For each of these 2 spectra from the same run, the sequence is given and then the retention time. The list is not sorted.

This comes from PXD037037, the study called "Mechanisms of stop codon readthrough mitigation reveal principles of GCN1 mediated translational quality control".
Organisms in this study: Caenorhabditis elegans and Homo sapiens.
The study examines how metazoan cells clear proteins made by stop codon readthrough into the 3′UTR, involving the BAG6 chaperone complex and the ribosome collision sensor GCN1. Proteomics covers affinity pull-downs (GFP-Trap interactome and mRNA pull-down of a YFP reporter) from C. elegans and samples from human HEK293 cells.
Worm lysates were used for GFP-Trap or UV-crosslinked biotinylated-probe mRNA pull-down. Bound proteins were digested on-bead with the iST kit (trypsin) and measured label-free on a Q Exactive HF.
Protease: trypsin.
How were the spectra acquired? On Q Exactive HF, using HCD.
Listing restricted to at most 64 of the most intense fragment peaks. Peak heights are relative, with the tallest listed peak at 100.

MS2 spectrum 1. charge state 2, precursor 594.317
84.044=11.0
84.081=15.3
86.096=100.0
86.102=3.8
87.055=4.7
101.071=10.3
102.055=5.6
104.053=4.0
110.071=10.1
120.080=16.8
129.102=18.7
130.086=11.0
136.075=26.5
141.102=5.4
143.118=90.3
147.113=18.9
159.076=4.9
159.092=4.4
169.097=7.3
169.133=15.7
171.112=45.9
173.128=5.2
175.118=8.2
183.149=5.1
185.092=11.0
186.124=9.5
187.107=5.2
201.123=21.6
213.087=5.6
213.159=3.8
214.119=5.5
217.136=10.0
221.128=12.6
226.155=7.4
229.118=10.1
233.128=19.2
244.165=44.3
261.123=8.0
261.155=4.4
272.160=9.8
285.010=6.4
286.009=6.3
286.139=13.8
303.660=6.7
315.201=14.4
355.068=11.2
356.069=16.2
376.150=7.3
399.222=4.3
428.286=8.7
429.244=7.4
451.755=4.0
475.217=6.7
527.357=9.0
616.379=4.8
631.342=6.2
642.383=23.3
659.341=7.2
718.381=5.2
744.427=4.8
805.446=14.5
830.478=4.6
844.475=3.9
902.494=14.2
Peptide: GLDPYN[Deamidated]VLAPK
Estimated confidence: very high, 99%
Other contenders: none in contention
Explained peaks: 86.096 [imm L/I] | 143.118 [a2] | 171.112 [b2] | 244.165 [y2] | 136.075 [imm Y] | 642.383 [y6] | 201.123 [LD-CO internal] | 233.128 [PY-CO internal] | 147.113 [y1] | 129.102 [y1-H2O] | 84.081 [imm K-NH3] | 805.446 [y7] | 315.201 [y3] | 902.494 [y8] | 286.139 [b3] | 185.092 [DP-CO internal] | 130.086 [y1-NH3] | 229.118 [LD internal] | 527.357 [y5] | 428.286 [y4] | 261.123 [PY internal] | 226.155 [y2-H2O] | 376.150 [DPY internal] | 169.097 [AP internal] | 659.341 [PYN[Deamidated]VLA internal] | 475.217 [PYN[Deamidated]V internal] | 213.087 [DP internal] | 141.102 [AP-CO internal] | 399.222 [N[Deamidated]VLA internal] | 451.755 [y8++] | 213.159 [VL internal]
Elution time: 72.5 minutes

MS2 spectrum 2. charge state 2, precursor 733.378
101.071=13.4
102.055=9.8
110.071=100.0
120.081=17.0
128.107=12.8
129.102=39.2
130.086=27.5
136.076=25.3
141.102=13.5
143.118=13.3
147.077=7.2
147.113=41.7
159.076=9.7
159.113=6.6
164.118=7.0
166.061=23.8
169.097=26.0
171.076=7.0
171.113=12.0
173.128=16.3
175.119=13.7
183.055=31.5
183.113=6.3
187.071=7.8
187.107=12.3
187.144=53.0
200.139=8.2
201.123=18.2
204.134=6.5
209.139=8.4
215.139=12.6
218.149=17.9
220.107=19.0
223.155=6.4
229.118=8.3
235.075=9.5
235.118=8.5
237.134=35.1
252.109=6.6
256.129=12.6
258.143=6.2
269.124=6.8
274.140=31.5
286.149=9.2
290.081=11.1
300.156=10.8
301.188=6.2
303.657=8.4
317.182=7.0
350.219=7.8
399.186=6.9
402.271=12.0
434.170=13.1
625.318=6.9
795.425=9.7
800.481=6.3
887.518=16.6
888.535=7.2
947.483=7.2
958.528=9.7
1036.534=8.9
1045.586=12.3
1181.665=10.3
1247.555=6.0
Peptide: VSSM[Oxidation]SASADVLALAK
Estimated confidence: very high, 99%
Other contenders: none in contention
Explained peaks: 147.113 [y1] | 129.102 [y1-H2O] | 274.140 [b3] | 130.086 [y1-NH3] | 169.097 [b2-H2O] | 201.123 [y2-NH3] | 218.149 [y2] | 887.518 [y9] | 256.129 [b3-H2O] | 187.107 [b2] | 1045.586 [y11] | 402.271 [y4] | 200.139 [y2-H2O] | 159.113 [a2] | 800.481 [y8]
Elution time: 68.4 minutes